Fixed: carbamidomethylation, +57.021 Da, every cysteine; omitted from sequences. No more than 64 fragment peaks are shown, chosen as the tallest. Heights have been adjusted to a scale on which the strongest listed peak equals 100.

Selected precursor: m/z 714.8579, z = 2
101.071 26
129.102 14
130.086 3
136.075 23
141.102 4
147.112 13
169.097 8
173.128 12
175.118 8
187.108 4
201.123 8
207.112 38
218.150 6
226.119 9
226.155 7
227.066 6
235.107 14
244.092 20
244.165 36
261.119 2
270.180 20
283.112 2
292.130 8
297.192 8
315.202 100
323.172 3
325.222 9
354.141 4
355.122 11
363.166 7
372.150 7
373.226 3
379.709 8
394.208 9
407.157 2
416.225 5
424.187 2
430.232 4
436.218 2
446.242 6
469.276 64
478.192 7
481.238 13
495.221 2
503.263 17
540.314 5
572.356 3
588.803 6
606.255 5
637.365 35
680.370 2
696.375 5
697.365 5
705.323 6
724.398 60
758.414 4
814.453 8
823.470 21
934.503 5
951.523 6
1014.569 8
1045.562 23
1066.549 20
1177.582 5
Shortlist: {"AYQDQVSPAPGAPK": "99%"}
Modified residues: none; Calculated monoisotopic mass: 1427.7045 Da; Intensity explained: 74%; Cleavages seen: 11 of 13; From protein: Myocardin-related transcription factor A (Mrtfa, Q8K4J6)
Interpreted peaks: immonium Q (101.071), y1-H2O (129.102), y1-NH3 (130.086), immonium Y (136.075), internal PA-CO (141.102), y1 (147.112), internal PA (169.097), internal VS (187.108), a2 (207.112), internal APG (226.119), y2-H2O (226.155), b2 (235.107), internal QD (244.092), y2 (244.165), internal YQ (292.130), y3-H2O (297.192), y3 (315.202), internal PAPG (323.172), b3 (363.166), internal QDQ (372.150), internal PAPGA (394.208), internal YQD (407.157), y5 (469.276), b4 (478.192), y6 (540.314), y12-H2O(2+) (588.803), b5 (606.255), y7 (637.365), b6 (705.323), y8 (724.398), y9 (823.470), y10-NH3 (934.503), y10 (951.523), y11 (1066.549), y12-NH3 (1177.582)

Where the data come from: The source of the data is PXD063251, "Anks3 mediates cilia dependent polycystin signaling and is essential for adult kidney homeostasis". Sample from Mus musculus. Sample conditions: strain: Pkd1 flox/flox; Pax8rtTA; TetOCre; material: primary kidney cell culture; extract: anti-Anks3 immunoprecipitate, 75 kDa gel band. Protein digestion was performed with trypsin. The instrument was Q Exactive Plus.